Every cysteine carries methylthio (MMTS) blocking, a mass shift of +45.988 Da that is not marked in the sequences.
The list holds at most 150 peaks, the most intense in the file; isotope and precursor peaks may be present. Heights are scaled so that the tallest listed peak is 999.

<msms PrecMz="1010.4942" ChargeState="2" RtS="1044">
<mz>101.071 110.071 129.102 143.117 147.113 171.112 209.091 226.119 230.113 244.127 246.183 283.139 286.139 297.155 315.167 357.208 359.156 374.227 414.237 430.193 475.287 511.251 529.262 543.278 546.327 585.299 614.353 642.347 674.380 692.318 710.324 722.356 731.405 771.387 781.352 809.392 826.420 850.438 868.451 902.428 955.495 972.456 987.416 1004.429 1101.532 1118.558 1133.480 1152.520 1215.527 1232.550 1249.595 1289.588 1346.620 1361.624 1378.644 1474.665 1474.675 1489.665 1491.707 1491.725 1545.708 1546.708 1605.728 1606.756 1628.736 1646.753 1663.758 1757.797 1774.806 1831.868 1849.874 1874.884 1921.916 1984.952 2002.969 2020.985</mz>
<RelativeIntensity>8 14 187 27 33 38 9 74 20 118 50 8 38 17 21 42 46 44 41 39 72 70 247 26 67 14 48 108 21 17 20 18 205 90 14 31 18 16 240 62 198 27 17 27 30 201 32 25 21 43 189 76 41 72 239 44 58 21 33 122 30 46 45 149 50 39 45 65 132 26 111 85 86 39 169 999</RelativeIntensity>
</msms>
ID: VADKDIEMYSHGQATQVK 0.99
Modified residues: none | Calculated mass: 2018.9731 Da | Precursor mass error: +0.3 ppm | Explained intensity: 65% | Backbone bonds with an ion: 16 of 17 | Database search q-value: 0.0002 | Observed mass: 2018.974 Da | Residues whose order the peaks leave open: V1-A2
Identified fragments:
- y1, 147.113
- y2, 246.183
- y4, 475.287
- y5, 546.327
- y6, 674.380
- y7, 731.405
- y8, 868.451
- y9, 955.495
- y10, 1118.558
- y11, 1249.595
- y12, 1378.644
- y13, 1491.725
- y14, 1606.756
- y16, 1849.874
- b2, 171.112
- b3, 286.139
- b4, 414.237
- b5, 529.262
- b6, 642.347
- b7, 771.387
- b8, 902.428
- b10, 1152.520
- b11, 1289.588
- b12, 1346.620
- b13, 1474.665
- b14, 1545.708
- b15, 1646.753
- b16, 1774.806
- y1-H2O, 129.102
- y3-NH3, 357.208
- y10-NH3, 1101.532
- y12-NH3, 1361.624
- y16-H2O, 1831.868
- b5-H2O, 511.251
- b15-H2O, 1628.736
- b16-NH3, 1757.797
- a2, 143.117
- a6, 614.353
- int TQ, 230.113
- int DK, 244.127
- int ADK, 315.167
- int DKD, 359.156
- int ADKD, 430.193
- imm Q, 101.071
- imm H, 110.071
- b14 iso1, 1546.708

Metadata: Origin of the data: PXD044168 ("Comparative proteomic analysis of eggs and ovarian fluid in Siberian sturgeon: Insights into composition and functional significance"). The sample was taken from Acipenser baerii. Enzyme: trypsin. The measurements were made on Orbitrap Exploris 480.